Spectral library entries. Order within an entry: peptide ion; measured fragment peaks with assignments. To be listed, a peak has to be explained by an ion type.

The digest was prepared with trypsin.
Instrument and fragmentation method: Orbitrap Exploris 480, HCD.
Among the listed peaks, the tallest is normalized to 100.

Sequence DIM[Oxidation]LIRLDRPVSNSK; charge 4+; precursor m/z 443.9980
201.123: 100 <a2>;
216.134: 4 <y2-H2O>;
229.119: 6 <b2>;
234.145: 7 <y2>;
394.225: 6 <y7++>;
428.918: 4 <y11+++>;
435.220: 4 <y4>;
466.613: 9 <y12+++>;
515.624: 19 <y13+++>;
577.816: 2 <y10-NH3++>;
631.343: 6 <y6>;
634.360: 5 <y11-NH3++>;
642.869: 3 <y11++>;
694.426: 3 <b6-CH4SO>
How sure: 0.98

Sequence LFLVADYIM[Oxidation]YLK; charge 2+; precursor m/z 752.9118
171.113: 4 <int VA>;
185.165: 20 <int LV-CO>;
213.160: 9 <int LV>;
233.165: 85 <a2>;
249.160: 4 <int YI-CO>;
260.197: 6 <y2>;
261.126: 3 <int IM[Oxidation]>;
261.160: 100 <b2>;
277.155: 3 <int YI>;
284.197: 3 <int LVA>;
286.140: 3 <int VAD>;
311.107: 3 <int M[Oxidation]Y>;
350.135: 6 <int ADY>;
360.229: 3 <int FLV>;
374.244: 21 <b3>;
392.181: 3 <int DYI>;
423.260: 10 <y3>;
424.191: 8 <int YIM[Oxidation]>;
463.220: 5 <int ADYI>;
506.298: 12 <y4-CH4SO>;
539.215: 4 <int DYIM[Oxidation]>;
570.296: 12 <y4>;
619.382: 4 <y5-CH4SO>;
683.380: 5 <y5>;
782.445: 7 <y6-CH4SO>;
846.443: 8 <y6>;
897.471: 10 <y7-CH4SO>;
961.471: 9 <y7>;
968.509: 28 <y8-CH4SO>;
1032.508: 22 <y8>;
1067.579: 16 <y9-CH4SO>;
1131.577: 12 <y9>;
1180.664: 11 <y10-CH4SO>;
1244.659: 7 <y10>
How sure: 0.99

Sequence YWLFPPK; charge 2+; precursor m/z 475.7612
120.081: 21 <imm(F)>;
129.102: 4 <y1-H2O>;
130.086: 3 <y1-NH3>;
136.076: 69 <imm(Y)>;
147.113: 8 <y1>;
159.092: 15 <imm(W)>;
195.113: 2 <int PP>;
217.134: 6 <int FP-CO>;
226.155: 4 <y2-H2O>;
233.165: 3 <int LF-CO>;
244.166: 29 <y2>;
245.129: 6 <int FP>;
261.160: 5 <int LF>;
272.176: 4 <int WL-CO>;
300.171: 4 <int WL>;
322.155: 26 <a2>;
323.208: 6 <y3-H2O>;
341.218: 100 <y3>;
350.150: 14 <b2>;
385.715: 2 <y6-NH3++>;
463.236: 2 <b3>;
488.287: 11 <y4>;
601.371: 6 <y5>;
787.450: 5 <y6>
How sure: 0.99

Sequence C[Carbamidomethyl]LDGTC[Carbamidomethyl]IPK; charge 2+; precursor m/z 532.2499
129.102: 16 <y1-H2O>;
130.086: 18 <y1-NH3>;
133.043: 34 <a1>;
147.113: 29 <y1>;
183.149: 13 <int IP-CO>;
211.144: 5 <int IP>;
246.127: 100 <a2>;
274.122: 8 <b2>;
319.108: 3 <int GTC[Carbamidomethyl]>;
357.250: 33 <y3>;
389.149: 9 <b3>;
434.134: 6 <int DGTC[Carbamidomethyl]>;
675.349: 8 <y6>;
689.238: 5 <b6-H2O>;
707.249: 8 <b6>;
790.376: 26 <y7>;
903.459: 4 <y8>
How sure: 0.95
Could also be: C[Carbamidomethyl]LDGTC[Carbamidomethyl]PIK (prob. 0.05)